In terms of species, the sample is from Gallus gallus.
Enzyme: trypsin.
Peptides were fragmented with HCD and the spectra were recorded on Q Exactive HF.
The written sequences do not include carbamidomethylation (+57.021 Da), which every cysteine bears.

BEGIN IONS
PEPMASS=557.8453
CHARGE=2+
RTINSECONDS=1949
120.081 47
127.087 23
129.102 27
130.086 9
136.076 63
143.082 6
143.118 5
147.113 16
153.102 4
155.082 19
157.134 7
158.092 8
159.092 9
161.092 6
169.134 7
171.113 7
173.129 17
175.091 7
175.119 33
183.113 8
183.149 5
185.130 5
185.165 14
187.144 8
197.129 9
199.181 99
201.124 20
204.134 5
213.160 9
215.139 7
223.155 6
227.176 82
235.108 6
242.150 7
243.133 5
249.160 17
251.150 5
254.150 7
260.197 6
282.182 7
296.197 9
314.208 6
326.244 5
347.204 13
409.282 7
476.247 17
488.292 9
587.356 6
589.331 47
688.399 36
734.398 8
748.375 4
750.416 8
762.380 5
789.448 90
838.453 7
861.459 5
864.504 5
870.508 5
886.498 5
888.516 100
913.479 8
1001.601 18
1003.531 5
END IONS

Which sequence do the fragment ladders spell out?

Precursor (2+) at m/z 557.8453: neutral mass 1113.676 Da.

y series, reading in from the C-terminus, initial value water plus a proton (19.018):
y1 175.119: +156.101 = R
y3 347.204: +172.085 = maybe A + T; order not shown
y4 476.247: +129.043 = E
y5 589.331: +113.084 = L/I
y6 688.399: +99.068 = V
y7 789.448: +101.049 = T
y8 888.516: +99.068 = V
y9 1001.601: +113.085 = L/I
What is left from the last y ion to MH+: 113.08 = L/I

b ladder, starting at 1.007 for a proton, read from the N-terminus:
b2 227.176: +226.169 = perhaps L/I + L/I
b3 326.244: +99.068 = V

That gives LLVTVLE[172.085 Da]R; these steps do not settle the rest. L is written for L/I.

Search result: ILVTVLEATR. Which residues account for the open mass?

AT accounts for the 172.085 gap (calc. 172.085).
The whole peptide comes to 1113.676 Da, against 1113.676 measured.

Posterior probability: 0.99
Explained peaks: y1-NH3 = 158.09, internal-VT-CO = 173.13, y1 = 175.12, internal-VT-H2O = 183.11, internal-LV-CO = 185.17, a2 = 199.18, internal-VT = 201.12, internal-LV = 213.16, internal-LE-CO = 215.14, b2 = 227.18, internal-LE = 243.13, internal-LVT-H2O = 296.20, internal-LVT = 314.21, b3 = 326.24, y3 = 347.20, b4-H2O = 409.28, y4 = 476.25, y5 = 589.33, y6 = 688.40, y7 = 789.45, y8-H2O = 870.51, y8 = 888.52, y9 = 1001.60